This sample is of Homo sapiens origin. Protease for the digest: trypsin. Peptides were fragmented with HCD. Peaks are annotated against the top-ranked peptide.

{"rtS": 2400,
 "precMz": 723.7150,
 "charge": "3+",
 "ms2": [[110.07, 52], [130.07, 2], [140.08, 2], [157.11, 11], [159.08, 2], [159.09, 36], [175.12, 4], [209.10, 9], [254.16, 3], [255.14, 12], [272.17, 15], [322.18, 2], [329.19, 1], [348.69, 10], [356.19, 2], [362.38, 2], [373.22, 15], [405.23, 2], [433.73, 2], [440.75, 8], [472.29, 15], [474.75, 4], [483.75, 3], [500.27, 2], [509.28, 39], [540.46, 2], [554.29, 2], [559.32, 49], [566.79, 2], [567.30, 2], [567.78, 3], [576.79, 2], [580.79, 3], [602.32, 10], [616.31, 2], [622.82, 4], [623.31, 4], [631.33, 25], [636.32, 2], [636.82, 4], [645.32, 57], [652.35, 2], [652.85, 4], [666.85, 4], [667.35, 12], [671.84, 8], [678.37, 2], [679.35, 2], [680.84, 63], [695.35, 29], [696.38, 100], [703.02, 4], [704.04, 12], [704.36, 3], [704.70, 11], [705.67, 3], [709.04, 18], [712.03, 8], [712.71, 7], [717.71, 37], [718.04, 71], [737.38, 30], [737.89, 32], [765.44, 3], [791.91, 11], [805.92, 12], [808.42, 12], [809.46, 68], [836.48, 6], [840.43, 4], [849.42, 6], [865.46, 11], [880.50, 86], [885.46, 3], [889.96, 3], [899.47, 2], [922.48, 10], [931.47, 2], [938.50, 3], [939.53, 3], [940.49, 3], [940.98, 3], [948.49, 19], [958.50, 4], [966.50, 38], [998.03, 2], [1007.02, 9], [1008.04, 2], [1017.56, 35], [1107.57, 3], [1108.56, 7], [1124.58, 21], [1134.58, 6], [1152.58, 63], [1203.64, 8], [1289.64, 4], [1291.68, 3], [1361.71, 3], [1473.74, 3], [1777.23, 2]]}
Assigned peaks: 175.12: y(1) +R; 272.17: y(2) +P; 373.22: y(3) +T; 472.29: y(4) +V; 559.32: y(5) +S; 696.38: y(6) +H; 348.69: y(6)^2; 809.46: y(7) +L; 405.23: y(7)^2; 880.50: y(8) +A; 440.75: y(8)^2; 1017.56: y(9) +H; 509.28: y(9)^2; 1203.64: y(10) +W; 602.32: y(10)^2; 652.85: y(11)^2 +T; 1361.71: y(12) +G; 737.89: y(13)^2 +L; 958.50: y(18)^2; 1007.02: y(19)^2 +P; 254.16: b(2) +RP; 695.35: b(7); 808.42: b(8) +L; 865.46: b(9) +G; 966.50: b(10) +T; 483.75: b(10)^2; 1152.58: b(11) +W; 576.79: b(11)^2; 1289.64: b(12) +H; 645.32: b(12)^2; 680.84: b(13)^2 +A; 1473.74: b(14) +L; 737.38: b(14)^2; 805.92: b(15)^2 +H; 849.42: b(16)^2 +S; 998.03: b(19)^2 +VTP; 157.11: y(1)-H2O; 255.14: y(2)-NH3; 356.19: y(3)-NH3; 678.37: y(6)-H2O; 679.35: y(6)-NH3; 500.27: y(9)-H2O^2; 948.49: b(10)-H2O; 474.75: b(10)-H2O^2; 1134.58: b(11)-H2O; 567.78: b(11)-H2O^2; 636.32: b(12)-H2O^2; 636.82: b(12)-NH3^2; 671.84: b(13)-H2O^2; 840.43: b(16)-H2O^2; 889.96: b(17)-H2O^2; 940.49: b(18)-H2O^2; 940.98: b(18)-NH3^2; 667.35: a(7); 938.50: a(10); 1124.58: a(11); 717.71: p-H2O^3; 718.04: p-NH3^3; 209.10: internal HA; 110.07: imm H; 159.09: imm W
Matches:
- RPSGPAELGTWHALHSVTPR	99%
Modified residues: none
Calculated monoisotopic mass: 2168.1239 Da
Mass error: -0.3 ppm
Cleavages seen: 15 of 19
Taxon: Homo sapiens
Observed mass: 2168.123 Da
Residues whose order the peaks leave open: S3-E7